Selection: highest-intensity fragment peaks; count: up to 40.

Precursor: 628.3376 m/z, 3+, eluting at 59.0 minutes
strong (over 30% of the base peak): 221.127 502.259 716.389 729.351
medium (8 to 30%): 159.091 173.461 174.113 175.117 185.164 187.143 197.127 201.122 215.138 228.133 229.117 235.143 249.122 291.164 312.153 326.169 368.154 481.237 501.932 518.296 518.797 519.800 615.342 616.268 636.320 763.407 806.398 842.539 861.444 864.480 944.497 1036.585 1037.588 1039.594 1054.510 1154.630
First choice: TFTEHIPLDITLPNSGK, near certain
Modified residues: none | Chemical formula: C85H135N21O27 | Theoretical neutral mass: 1881.9836 Da | Mass error: +3.9 ppm | Share of listed intensity explained: 66% | Neutral mass: 1881.991 Da | Residues the ladder does not order: T1-F2, T3-H5, P7-L8, P13-N14, S15-K17
Assignments: int(IT-CO) (187.143), int(IT-H2O) (197.127), int(LD-CO) (201.122), int(IT) (215.138), a2 (221.127), int(LD) (229.117), b2 (249.122), y3 (291.164), int(PLD) (326.169), int(TEH) (368.154), int(TEHI) (481.237), y5 (502.259), y6 (615.342), b5 (616.268), y7 (716.389), b6 (729.351), y9 (944.497), b9 (1054.510), y11 (1154.630)

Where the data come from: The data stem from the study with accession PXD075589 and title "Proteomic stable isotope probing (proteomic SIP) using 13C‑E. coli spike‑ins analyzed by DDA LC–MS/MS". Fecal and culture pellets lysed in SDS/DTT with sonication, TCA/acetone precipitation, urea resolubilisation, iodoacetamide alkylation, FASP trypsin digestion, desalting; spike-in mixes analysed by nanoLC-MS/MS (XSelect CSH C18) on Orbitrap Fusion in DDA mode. Sample conditions: organism: mouse gut microbiome with Escherichia coli spike-in; material: feces peptides spiked with E. coli peptides; treatment: 13C-labeled E. coli peptide spike-in; dose: 50 atom% 13C. Peptides were produced with trypsin as the protease. Acquisition details: instrument Orbitrap Fusion, fragmentation HCD.